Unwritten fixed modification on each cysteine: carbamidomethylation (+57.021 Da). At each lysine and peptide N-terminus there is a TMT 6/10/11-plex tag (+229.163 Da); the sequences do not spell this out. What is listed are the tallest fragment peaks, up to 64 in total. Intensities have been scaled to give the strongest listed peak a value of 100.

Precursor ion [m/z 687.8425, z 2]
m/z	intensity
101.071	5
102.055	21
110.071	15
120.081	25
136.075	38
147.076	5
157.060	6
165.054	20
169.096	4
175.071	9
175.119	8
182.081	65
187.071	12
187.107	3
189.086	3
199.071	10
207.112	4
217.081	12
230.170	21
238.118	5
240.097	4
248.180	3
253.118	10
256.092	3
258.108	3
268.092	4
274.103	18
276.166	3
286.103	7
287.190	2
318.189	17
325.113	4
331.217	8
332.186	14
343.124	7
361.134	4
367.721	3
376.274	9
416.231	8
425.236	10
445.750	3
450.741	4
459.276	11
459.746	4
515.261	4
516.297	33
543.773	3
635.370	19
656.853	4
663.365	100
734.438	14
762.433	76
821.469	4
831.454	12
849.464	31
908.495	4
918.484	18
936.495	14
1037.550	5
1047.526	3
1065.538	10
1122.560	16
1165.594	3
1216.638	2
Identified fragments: [(101.071, "Q immonium"), (102.055, "E immonium"), (120.081, "F immonium"), (136.075, "Y immonium"), (147.076, "int(SS-CO)"), (157.060, "int(SS-H2O)"), (169.096, "int(VS-H2O)"), (175.071, "int(SS)"), (182.081, "y1"), (187.071, "int(EG)"), (187.107, "int(VS)"), (189.086, "int(SE-CO)"), (199.071, "int(SE-H2O)"), (217.081, "int(SE)"), (230.170, "intact tag"), (240.097, "int(EGA-H2O)"), (253.118, "y2"), (256.092, "int(SEG-H2O)"), (258.108, "int(EGA)"), (274.103, "int(SEG)"), (331.217, "b1"), (361.134, "int(SSEG)"), (459.276, "b2"), (516.297, "b3"), (635.370, "a4"), (663.365, "b4"), (734.438, "a5"), (762.433, "b5"), (821.469, "a6"), (831.454, "b6-H2O"), (849.464, "b6"), (918.484, "b7-H2O"), (936.495, "b7"), (1037.550, "a8"), (1047.526, "b8-H2O"), (1065.538, "b8"), (1122.560, "b9")]
Proposed peptides: {"TQGFVSSEGAY": "99%"}
Mods: only the fixed ones
Elemental formula: C58[13C]4H92N13[15N]O21
Calculated mass: 1373.6666 Da
Intensity explained: 79%
Backbone bonds with an ion: 10 of 10
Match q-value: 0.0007
Precursor neutral mass: 1373.670 Da
Order not fixed by the main ion series: none

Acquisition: The sample was obtained from Nematostella vectensis. Recorded for this sample: material: decellularized mesoglea (extracellular matrix). Proteolysis was carried out with trypsin. Instrument used: Q Exactive.